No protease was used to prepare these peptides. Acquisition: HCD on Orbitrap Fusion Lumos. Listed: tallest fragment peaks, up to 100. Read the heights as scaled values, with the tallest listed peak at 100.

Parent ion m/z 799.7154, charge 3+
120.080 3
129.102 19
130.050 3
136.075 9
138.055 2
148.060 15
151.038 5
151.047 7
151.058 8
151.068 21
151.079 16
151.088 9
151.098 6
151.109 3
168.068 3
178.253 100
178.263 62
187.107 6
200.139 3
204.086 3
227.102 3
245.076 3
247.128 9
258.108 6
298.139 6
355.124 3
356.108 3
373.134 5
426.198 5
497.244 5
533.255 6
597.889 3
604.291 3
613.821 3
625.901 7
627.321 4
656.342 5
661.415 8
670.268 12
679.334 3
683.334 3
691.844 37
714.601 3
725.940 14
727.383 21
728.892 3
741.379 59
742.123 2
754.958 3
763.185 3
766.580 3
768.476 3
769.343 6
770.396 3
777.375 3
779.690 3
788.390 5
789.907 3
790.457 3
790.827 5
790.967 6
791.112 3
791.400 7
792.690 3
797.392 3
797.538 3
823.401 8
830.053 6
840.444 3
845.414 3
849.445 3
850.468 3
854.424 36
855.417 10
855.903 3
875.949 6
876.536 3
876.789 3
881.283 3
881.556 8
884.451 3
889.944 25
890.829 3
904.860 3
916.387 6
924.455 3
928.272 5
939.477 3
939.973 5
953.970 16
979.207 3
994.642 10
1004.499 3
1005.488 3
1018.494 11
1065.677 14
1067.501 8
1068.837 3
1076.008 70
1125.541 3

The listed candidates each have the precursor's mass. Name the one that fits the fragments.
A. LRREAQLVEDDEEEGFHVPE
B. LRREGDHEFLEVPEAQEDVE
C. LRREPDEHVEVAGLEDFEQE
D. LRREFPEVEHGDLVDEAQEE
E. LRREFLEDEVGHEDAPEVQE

B fits best. For the b and y ions, the match counts are 2 for A, 15 for B, 2 for C, 3 for D and 4 for E.

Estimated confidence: 99%
Explained peaks: 120.080: imm. F, 130.050: y1-H2O, 148.060: y1, 247.128: y2, 298.139: int. PEA, 355.124: int. QED-H2O, 373.134: int. QED, 426.198: int. PEAQ, 497.244: b8++, 627.321: b10++, 670.268: int. PEAQED, 683.334: b11-NH3++, 691.844: b11++, 727.383: b6, 741.379: b12++, 789.907: b13++, 845.414: b14-H2O++, 854.424: b14++, 889.944: b15++, 916.387: y8, 953.970: b16++, 1018.494: b17++, 1067.501: b18-NH3++, 1076.008: b18++, 1125.541: b19++